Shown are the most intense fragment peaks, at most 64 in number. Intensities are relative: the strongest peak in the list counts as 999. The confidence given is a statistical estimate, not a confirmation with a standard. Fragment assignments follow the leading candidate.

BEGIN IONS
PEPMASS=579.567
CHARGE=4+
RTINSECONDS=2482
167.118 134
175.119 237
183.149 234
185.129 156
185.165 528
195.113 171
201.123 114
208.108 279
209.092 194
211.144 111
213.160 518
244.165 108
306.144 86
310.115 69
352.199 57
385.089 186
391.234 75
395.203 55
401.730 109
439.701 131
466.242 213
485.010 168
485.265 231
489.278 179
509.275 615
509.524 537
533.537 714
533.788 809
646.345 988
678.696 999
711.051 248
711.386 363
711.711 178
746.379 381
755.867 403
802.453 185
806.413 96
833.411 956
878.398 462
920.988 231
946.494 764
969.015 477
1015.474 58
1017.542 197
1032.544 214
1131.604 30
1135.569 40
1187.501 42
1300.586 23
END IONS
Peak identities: [(802.453, "y(8)+"), (401.730, "y(8)++"), (1032.544, "y(10)+ +TE"), (1131.604, "y(11)+ +V"), (969.015, "y(18)++"), (646.345, "y(18)+++"), (1017.542, "y(19)++ +P"), (678.696, "y(19)+++"), (509.275, "y(19)++++"), (711.051, "y(20)+++ +P"), (533.537, "y(20)++++"), (185.129, "b(2)+ +LA"), (167.118, "b(2)-H2O+"), (509.524, "y(19)++++ isotope"), (533.788, "y(20)++++ isotope"), (711.386, "y(20)+++ isotope")]
Peptide: LAPPPPRTPEQVTEIANRGGSK (high)
Mods: none | Monoisotopic mass: 2314.2393 Da | Share of listed intensity explained: 47% | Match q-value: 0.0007 | Protein: Mitochondrial import inner membrane translocase subunit TIM50 (Timm50, Q9D880) | Position in protein: 26-47

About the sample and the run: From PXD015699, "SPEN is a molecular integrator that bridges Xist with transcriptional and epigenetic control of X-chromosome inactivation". Sample: Mus musculus. Conditions of this sample: material: nuclear extract; extract: GFP-trap immunoprecipitate. Proteins were proteolysed with trypsin. The measurements used Q Exactive HF-X as the mass spectrometer and HCD for fragmentation.